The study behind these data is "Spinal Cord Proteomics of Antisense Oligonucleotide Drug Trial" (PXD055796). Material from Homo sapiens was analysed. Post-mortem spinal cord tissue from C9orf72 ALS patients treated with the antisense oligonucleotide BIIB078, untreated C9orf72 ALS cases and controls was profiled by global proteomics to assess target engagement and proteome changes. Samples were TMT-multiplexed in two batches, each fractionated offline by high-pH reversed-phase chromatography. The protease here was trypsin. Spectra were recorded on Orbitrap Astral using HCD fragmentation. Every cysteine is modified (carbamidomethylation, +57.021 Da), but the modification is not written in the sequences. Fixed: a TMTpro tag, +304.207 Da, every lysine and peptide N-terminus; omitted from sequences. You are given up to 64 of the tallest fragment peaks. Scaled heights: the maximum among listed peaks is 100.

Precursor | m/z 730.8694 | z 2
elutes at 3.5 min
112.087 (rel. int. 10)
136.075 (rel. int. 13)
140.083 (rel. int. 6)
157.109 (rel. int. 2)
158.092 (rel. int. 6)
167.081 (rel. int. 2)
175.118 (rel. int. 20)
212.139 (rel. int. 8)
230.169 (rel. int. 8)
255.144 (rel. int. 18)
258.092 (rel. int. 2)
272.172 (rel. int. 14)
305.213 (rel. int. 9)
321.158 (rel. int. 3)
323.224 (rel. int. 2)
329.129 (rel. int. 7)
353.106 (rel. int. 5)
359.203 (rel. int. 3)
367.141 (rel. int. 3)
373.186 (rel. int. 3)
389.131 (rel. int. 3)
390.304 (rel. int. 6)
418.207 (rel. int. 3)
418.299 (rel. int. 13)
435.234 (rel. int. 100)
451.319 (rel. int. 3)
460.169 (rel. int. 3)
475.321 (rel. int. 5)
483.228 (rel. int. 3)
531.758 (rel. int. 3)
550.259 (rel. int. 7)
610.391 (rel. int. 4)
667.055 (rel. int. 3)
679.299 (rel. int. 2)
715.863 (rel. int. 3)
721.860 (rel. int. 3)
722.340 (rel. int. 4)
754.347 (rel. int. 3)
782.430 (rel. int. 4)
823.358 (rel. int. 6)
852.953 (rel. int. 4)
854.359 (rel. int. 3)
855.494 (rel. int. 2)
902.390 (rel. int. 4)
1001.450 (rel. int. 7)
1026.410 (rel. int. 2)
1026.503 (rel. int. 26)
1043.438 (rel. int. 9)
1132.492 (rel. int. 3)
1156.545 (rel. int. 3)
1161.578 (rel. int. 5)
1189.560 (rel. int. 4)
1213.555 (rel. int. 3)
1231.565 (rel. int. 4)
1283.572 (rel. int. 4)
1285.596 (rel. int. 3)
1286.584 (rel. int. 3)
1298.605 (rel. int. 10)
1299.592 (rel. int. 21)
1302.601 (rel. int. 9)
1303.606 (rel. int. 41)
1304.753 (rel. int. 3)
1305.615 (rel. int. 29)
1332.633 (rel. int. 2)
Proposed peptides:
1. IGYSGEDYPR, 99%
Modifications: only the fixed ones | Calculated mass: 1459.7268 Da | Bonds covered: 8 of 9 | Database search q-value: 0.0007 | Protein: Neurofascin (NFASC, O94856) | Location: 817-826 | Species: Homo sapiens | Observed mass: 1459.724 Da
Fragment assignments:
112.087 (rel. int. 10) = imm. R-NH3
136.075 (rel. int. 13) = imm. Y
140.083 (rel. int. 6) = ?
157.109 (rel. int. 2) = y1-H2O
158.092 (rel. int. 6) = y1-NH3
167.081 (rel. int. 2) = ?
175.118 (rel. int. 20) = y1
212.139 (rel. int. 8) = ?
230.169 (rel. int. 8) = ?
255.144 (rel. int. 18) = y2-NH3
258.092 (rel. int. 2) = ?
272.172 (rel. int. 14) = y2
305.213 (rel. int. 9) = whole tag
321.158 (rel. int. 3) = ?
323.224 (rel. int. 2) = ?
329.129 (rel. int. 7) = ?
353.106 (rel. int. 5) = ?
359.203 (rel. int. 3) = ?
367.141 (rel. int. 3) = ?
373.186 (rel. int. 3) = ?
389.131 (rel. int. 3) = internal SGED
390.304 (rel. int. 6) = a1
418.207 (rel. int. 3) = y3-NH3
418.299 (rel. int. 13) = b1
435.234 (rel. int. 100) = y3
451.319 (rel. int. 3) = ?
460.169 (rel. int. 3) = ?
475.321 (rel. int. 5) = b2
483.228 (rel. int. 3) = ?
531.758 (rel. int. 3) = ?
550.259 (rel. int. 7) = y4
610.391 (rel. int. 4) = a3
667.055 (rel. int. 3) = ?
679.299 (rel. int. 2) = y5
715.863 (rel. int. 3) = ?
721.860 (rel. int. 3) = parent-H2O²⁺
722.340 (rel. int. 4) = ?
754.347 (rel. int. 3) = ?
782.430 (rel. int. 4) = b5
823.358 (rel. int. 6) = y7
852.953 (rel. int. 4) = ?
854.359 (rel. int. 3) = ?
855.494 (rel. int. 2) = ?
902.390 (rel. int. 4) = ?
1001.450 (rel. int. 7) = ?
1026.410 (rel. int. 2) = y9-NH3
1026.503 (rel. int. 26) = b7
1043.438 (rel. int. 9) = y9
1132.492 (rel. int. 3) = ?
1156.545 (rel. int. 3) = ?
1161.578 (rel. int. 5) = a8
1189.560 (rel. int. 4) = b8
1213.555 (rel. int. 3) = ?
1231.565 (rel. int. 4) = ?
1283.572 (rel. int. 4) = ?
1285.596 (rel. int. 3) = ?
1286.584 (rel. int. 3) = ?
1298.605 (rel. int. 10) = ?
1299.592 (rel. int. 21) = ?
1302.601 (rel. int. 9) = ?
1303.606 (rel. int. 41) = ?
1304.753 (rel. int. 3) = ?
1305.615 (rel. int. 29) = ?
1332.633 (rel. int. 2) = ?